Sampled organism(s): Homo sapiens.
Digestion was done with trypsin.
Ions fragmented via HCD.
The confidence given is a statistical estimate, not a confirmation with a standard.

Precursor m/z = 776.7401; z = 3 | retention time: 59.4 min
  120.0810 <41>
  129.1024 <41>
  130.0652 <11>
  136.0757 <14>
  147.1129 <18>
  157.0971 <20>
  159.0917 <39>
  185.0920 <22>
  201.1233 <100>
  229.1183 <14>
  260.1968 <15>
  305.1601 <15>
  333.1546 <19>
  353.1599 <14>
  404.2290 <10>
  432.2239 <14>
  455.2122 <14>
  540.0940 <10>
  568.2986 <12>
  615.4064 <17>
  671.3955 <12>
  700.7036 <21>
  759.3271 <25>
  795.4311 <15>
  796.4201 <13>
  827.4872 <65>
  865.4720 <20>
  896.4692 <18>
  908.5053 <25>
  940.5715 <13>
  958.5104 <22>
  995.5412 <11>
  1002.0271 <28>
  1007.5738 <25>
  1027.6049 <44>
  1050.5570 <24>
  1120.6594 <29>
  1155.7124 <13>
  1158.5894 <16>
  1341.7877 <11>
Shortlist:
- DLPSWSSVDWKSLPDLEILK (firm)
Calculated mass: 2327.2049 Da
Explained intensity: 63%
Source protein: F-box only protein 4 (FBXO4, Q9UKT5)
Position in protein: 106-125
Observed mass: 2327.198 Da
Peak identities: 201.1233 = a(2) | 827.4872 = y(7) | 1027.6049 = y(9) | 129.1024 = y(1)-H2O | 159.0917 = imm(W) | 1002.0271 = y(17)++ | 1050.5570 = y(18)++ | 185.0920 = int. PS | 958.5104 = y(16)++ | 700.7036 = y(18)+++ | 865.4720 = y(15)++ | 157.0971 = int. PS-CO | 147.1129 = y(1) | 615.4064 = y(5) | 260.1968 = y(2) | 455.2122 = int. PDLE | 229.1183 = b(2) | 940.5715 = y(8) | 568.2986 = int. PDLEI | 671.3955 = y(11)++ | 1341.7877 = y(11)